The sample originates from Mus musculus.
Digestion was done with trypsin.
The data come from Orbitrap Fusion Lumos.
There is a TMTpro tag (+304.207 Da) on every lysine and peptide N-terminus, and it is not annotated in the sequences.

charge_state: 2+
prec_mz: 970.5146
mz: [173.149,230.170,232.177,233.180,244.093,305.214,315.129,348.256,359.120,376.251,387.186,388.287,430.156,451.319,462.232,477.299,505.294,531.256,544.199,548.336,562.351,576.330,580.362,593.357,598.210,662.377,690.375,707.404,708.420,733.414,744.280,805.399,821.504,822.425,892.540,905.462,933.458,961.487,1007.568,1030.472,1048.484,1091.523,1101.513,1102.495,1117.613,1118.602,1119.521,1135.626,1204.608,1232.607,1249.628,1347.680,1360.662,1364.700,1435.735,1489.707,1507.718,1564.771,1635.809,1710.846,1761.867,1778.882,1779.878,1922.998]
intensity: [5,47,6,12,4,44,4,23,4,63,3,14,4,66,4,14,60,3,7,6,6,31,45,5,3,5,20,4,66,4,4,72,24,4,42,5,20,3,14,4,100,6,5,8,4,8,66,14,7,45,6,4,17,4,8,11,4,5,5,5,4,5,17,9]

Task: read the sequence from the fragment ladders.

Precursor m/z 970.5146 at 2+ works out to 1939.015 Da neutral mass.

Reading from the C-terminal end, the y series starts at water plus a proton (19.018):
y1 451.319: +432.301 = K(+304.21)
y2 580.362: +129.043 = E
y3 708.420: +128.058 = Q
y4 821.504: +113.084 = L/I
y5 892.540: +71.036 = A
y6 1007.568: +115.028 = D
y7 1135.626: +128.058 = Q
y9 1364.700: +229.074 = possibly D + N
y10 1435.735: +71.035 = A
y11 1564.771: +129.036 = E
What is left from the last y ion to MH+: 375.25 = A with the terminal +304.21

Reading from the N-terminal end, the b series starts at a proton (1.007):
b1 376.251: +375.244 = A with the terminal +304.21
b2 505.294: +129.043 = E
b3 576.330: +71.036 = A
b4 690.375: +114.045 = N
b5 805.399: +115.024 = D
b6 933.458: +128.059 = Q
b7 1048.484: +115.026 = D
b8 1119.521: +71.037 = A
b9 1232.607: +113.086 = L/I
b10 1360.662: +128.055 = Q
b11 1489.707: +129.045 = E
From: last b ion; to: whole peptide (MH+ - H2O); difference: 432.30 = K(+304.21)

The matched sequence, AEANDQDAIQEK, has a theoretical mass of 1939.014 Da. Caveat: nothing in these steps tells L from I.

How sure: 99%
Peaks accounted for: b7 = 1048.484; b5 = 805.399; y3 = 708.420; y1 = 451.319; b8 = 1119.521; b1 = 376.251; b2 = 505.294; b9 = 1232.607; y2 = 580.362; tag ion = 305.214; y5 = 892.540; b3 = 576.330; y4 = 821.504; a1 = 348.256; b6 = 933.458; b4 = 690.375; b10 = 1360.662; y7 = 1135.626; y6 = 1007.568; a2 = 477.299; b11 = 1489.707; y7-NH3 = 1118.602; b8-NH3 = 1102.495; y10 = 1435.735; a9 = 1204.608; a8 = 1091.523; y2-H2O = 562.351; a3 = 548.336; a4 = 662.377; b8-H2O = 1101.513; a6 = 905.462; y11 = 1564.771; internal-EAND = 430.156; internal-DQD = 359.120; internal-DQ = 244.093; b7-H2O = 1030.472; y9-NH3 = 1347.680; y7-H2O = 1117.613; internal-EAN = 315.129; y9 = 1364.700